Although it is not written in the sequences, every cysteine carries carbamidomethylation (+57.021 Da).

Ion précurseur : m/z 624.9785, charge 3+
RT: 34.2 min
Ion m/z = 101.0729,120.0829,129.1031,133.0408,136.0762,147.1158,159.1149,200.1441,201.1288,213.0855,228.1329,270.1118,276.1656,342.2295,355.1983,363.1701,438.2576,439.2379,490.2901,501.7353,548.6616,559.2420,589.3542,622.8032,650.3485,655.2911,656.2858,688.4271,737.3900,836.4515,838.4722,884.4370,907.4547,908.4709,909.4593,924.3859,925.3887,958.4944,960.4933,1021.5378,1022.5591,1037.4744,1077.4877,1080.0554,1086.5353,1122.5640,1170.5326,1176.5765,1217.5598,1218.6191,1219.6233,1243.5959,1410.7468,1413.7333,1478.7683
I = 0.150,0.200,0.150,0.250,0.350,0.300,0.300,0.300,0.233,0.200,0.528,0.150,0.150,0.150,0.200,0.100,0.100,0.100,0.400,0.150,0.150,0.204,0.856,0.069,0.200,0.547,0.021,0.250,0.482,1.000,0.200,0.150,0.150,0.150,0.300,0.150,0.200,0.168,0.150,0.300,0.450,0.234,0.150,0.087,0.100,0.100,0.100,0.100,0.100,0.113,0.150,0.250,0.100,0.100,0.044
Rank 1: TACPPGAPDGIVSNFEIK
Confidence: 0.90
Monoisotopic mass: 1871.9087 Da; Error: +2.6 ppm; Intensity explained: 26%; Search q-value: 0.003; Protein: Protein fluG like (CEY00_Acc03164, A0A2R6RS85); Residues whose order the peaks leave open: T1-A7, P8-G10, N14-K18
Ion assignments: 120.0829 = imm F | 129.1031 = y1-H2O | 650.3485 = y5 | 655.2911 = b7 | 737.3900 = y6 | 836.4515 = y7 | 924.3859 = b10 | 1037.4744 = b11 | 1218.6191 = y11 | 1219.6233 = y11 isotope

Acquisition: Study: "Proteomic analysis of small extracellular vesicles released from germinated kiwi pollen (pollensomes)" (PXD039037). The sample under study is from Actinidia chinensis. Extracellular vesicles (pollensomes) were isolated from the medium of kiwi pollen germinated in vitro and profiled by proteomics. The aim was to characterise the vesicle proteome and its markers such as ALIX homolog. The sample was digested using trypsin. Analysis was carried out on TripleTOF 6600.